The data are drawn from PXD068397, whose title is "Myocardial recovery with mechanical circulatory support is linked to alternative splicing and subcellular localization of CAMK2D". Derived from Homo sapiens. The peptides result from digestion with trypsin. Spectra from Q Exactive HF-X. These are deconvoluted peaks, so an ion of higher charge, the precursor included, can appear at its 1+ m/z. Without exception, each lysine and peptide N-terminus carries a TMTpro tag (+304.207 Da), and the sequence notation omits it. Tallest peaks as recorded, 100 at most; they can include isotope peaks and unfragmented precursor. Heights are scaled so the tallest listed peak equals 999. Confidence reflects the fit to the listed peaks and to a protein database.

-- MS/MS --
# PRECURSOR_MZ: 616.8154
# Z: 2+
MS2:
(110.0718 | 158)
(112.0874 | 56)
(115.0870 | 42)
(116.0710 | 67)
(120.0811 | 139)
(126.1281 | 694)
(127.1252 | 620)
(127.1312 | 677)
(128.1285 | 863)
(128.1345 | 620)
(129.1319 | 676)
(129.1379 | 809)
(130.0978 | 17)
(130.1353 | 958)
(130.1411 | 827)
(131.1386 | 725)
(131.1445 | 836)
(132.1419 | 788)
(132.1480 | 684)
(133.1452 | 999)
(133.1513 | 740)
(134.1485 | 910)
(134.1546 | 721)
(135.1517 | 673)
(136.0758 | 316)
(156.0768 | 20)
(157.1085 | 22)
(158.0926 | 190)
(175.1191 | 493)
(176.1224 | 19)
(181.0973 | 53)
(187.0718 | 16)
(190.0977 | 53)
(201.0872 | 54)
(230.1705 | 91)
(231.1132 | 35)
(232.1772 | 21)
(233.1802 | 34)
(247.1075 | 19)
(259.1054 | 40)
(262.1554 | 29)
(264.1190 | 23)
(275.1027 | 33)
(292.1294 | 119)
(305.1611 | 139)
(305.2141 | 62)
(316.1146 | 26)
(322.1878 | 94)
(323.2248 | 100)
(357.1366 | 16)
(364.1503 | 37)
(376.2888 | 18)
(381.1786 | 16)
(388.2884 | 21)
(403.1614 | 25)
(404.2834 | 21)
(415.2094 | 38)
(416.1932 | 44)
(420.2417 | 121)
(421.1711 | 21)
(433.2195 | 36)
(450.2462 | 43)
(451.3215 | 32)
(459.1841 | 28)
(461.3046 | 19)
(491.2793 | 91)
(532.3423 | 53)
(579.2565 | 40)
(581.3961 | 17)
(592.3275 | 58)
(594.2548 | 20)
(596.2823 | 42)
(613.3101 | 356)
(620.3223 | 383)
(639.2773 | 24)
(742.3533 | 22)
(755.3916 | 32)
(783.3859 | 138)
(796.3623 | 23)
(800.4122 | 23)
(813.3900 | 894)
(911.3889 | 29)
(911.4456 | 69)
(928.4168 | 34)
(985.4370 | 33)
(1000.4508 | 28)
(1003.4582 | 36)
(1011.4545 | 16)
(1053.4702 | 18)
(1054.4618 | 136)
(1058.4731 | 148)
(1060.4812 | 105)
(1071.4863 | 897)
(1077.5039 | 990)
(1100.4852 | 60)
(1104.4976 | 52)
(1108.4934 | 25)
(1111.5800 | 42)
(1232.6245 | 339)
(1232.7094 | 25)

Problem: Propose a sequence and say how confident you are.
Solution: DAEYQFR (0.99)

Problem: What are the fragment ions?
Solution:
112.0874 immonium R-NH3
120.0811 immonium F
126.1281 tag reporter
127.1252 tag reporter
127.1312 tag reporter
128.1285 tag reporter
128.1345 tag reporter
129.1319 tag reporter
129.1379 tag reporter
130.1353 tag reporter
130.1411 tag reporter
131.1386 tag reporter
131.1445 tag reporter
132.1419 tag reporter
132.1480 tag reporter
133.1452 tag reporter
133.1513 tag reporter
134.1485 tag reporter
134.1546 tag reporter
135.1517 tag reporter
136.0758 immonium Y
157.1085 y1-H2O+
158.0926 y1-NH3+
175.1191 y1+
176.1224 y1+ iso1
201.0872 AE internal
292.1294 YQ internal
305.1611 y2-NH3+
305.2141 tag ion
322.1878 y2+
364.1503 AEY internal
403.1614 EYQ-H2O internal
420.2417 b1+
421.1711 EYQ internal
433.2195 y3-NH3+
450.2462 y3+
491.2793 b2+
592.3275 a3+
596.2823 y4-NH3+
613.3101 y4+
620.3223 b3+
742.3533 y5+
755.3916 a4+
783.3859 b4+
796.3623 y6-NH3+
813.3900 y6+
911.4456 b5+
1232.6245 precursor+

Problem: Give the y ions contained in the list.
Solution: y1, y2, y3, y4, y5 and y6.

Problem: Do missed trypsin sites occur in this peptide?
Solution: No missed cleavages.

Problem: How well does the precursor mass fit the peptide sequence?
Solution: Expected m/z 616.8152; deviation +0.4 ppm.